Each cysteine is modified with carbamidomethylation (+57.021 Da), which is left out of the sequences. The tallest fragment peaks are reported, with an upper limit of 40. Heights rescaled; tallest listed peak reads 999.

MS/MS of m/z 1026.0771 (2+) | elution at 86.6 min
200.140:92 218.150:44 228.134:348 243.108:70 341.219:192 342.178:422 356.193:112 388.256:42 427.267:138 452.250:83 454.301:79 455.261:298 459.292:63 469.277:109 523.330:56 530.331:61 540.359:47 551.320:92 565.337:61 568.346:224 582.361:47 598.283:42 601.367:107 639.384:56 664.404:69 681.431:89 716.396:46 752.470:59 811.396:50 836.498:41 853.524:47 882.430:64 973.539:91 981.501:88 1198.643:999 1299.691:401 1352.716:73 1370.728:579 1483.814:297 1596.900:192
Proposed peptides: {"VQNILIATPQGSLDAAAAVAK": 0.99}
Calculated monoisotopic mass: 2050.1423 Da; Precursor mass error: -1.3 ppm; Intensity explained: 89%; Cleavages seen: 14 of 20; Precursor neutral mass: 2050.140 Da; Residues whose order the peaks leave open: V1-Q2, P9-Q10, G11-L13, A18-V19, A20-K21
Marked peaks:
* 200.140 = a(2)
* 218.150 = y(2)
* 228.134 = b(2)
* 243.108 = internal QN
* 341.219 = internal NIL
* 342.178 = b(3)
* 356.193 = internal QNI
* 388.256 = y(4)
* 427.267 = a(4)
* 454.301 = internal NILI
* 455.261 = b(4)
* 459.292 = y(5)
* 469.277 = internal QNIL
* 530.331 = y(6)
* 551.320 = b(5)-NH3
* 568.346 = b(5)
* 598.283 = internal PQGSLD
* 601.367 = y(7)
* 664.404 = b(6)-NH3
* 681.431 = b(6)
* 716.396 = y(8)
* 752.470 = b(7)
* 973.539 = y(11)
* 1198.643 = y(13)
* 1299.691 = y(14)
* 1352.716 = y(15)-H2O
* 1370.728 = y(15)
* 1483.814 = y(16)
* 1596.900 = y(17)

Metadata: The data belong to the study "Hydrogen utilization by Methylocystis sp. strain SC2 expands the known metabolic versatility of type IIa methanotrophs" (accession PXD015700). Origin (species): Methylocystis hydrogenophila. Sample details: strain: SC2; material: cells. Cleaved with trypsin. The peptides were measured on Q Exactive.